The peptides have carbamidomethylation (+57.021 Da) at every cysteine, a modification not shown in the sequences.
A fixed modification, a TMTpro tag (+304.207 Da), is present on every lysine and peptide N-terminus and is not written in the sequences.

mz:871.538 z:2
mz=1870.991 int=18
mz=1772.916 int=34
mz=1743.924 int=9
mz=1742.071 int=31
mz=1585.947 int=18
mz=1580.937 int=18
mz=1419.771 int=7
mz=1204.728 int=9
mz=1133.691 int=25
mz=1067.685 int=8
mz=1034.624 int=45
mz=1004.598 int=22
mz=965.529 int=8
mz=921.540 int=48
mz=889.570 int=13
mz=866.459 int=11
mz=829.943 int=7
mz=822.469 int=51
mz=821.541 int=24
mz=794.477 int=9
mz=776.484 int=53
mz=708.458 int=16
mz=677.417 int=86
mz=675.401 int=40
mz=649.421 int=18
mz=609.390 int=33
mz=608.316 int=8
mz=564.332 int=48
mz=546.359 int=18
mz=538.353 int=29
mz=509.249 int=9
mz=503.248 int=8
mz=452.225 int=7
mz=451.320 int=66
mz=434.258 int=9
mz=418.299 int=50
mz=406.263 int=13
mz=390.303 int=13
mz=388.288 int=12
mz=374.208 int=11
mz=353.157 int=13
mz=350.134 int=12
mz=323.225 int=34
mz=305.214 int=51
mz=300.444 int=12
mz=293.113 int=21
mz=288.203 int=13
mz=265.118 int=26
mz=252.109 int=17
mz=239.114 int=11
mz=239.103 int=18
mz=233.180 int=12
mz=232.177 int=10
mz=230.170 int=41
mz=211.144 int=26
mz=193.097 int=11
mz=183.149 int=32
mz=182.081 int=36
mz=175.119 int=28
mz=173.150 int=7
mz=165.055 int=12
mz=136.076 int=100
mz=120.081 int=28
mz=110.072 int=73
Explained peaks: y1 +K (451.320) | y2 +S (538.353) | y3 +A (609.390) | y4 +V (708.458) | y5 +L (821.541) | y7 +FV (1067.685) | b1 +L (418.299) | b2 +Q (546.359) | b3 +E (675.401) | b4 +F (822.469) | b5 +V (921.540) | b6 +L (1034.624) | b7 +V (1133.691) | b8 +A (1204.728) | a1 (390.303) | a4 (794.477) | precursor (1742.071) | imm. F (120.081) | intact tag (305.214)
Candidate sequences:
1. LQEFVLVASK (prob. 99%)
Share of listed intensity explained: 37%; Cleavages seen: 9 of 9; Residues whose order the peaks leave open: none

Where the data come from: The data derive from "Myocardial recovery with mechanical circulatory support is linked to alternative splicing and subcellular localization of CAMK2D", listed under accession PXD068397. The specimen is from Homo sapiens. Protein cleavage by trypsin. Tandem mass spectra were obtained on Q Exactive HF-X. The software merged each recognised isotope cluster into one peak at charge 1.